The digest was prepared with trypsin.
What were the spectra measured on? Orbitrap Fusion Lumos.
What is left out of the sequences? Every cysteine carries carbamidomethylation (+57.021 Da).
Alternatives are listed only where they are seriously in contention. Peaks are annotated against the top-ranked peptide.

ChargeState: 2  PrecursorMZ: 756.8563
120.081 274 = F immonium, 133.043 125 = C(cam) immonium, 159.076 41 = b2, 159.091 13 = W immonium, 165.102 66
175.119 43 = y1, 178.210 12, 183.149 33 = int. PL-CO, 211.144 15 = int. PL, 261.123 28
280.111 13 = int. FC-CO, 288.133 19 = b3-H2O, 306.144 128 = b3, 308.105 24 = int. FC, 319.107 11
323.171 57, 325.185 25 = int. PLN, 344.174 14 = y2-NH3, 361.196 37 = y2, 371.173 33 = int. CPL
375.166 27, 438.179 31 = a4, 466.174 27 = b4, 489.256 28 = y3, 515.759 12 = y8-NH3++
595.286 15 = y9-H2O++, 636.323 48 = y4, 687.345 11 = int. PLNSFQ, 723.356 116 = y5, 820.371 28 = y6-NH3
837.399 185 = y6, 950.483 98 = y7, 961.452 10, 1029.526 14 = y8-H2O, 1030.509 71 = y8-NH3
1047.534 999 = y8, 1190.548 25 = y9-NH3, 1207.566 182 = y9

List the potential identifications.
1. TGFCPLNSFQWR (0.99)

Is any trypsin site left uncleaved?
It has none.